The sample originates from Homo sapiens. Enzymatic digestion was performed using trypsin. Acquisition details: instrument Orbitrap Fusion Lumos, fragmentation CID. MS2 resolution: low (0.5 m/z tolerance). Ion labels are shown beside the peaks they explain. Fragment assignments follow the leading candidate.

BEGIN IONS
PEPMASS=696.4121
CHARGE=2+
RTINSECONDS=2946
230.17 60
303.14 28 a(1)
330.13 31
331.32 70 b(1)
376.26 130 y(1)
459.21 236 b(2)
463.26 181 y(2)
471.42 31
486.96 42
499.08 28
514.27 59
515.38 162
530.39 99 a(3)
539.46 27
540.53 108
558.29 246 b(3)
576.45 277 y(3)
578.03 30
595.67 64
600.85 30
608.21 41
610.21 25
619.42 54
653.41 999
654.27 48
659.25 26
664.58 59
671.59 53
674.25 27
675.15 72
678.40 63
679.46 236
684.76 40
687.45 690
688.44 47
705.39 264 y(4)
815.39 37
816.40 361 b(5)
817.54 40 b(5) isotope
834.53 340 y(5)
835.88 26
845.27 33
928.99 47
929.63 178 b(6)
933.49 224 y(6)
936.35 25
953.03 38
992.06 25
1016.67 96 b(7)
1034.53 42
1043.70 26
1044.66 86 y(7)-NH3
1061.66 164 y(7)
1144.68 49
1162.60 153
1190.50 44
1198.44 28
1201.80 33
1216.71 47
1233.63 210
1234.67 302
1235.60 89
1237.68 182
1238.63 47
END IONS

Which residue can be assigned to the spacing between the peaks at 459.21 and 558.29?
The match is valine (V): gap 99.08, residue mass 99.07.

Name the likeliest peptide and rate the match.
(+229.16)-TQVEELSK(+229.16) 99%

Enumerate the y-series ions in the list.
y1, y2, y3, y4, y5, y6 and y7.

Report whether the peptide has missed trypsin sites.
No, none.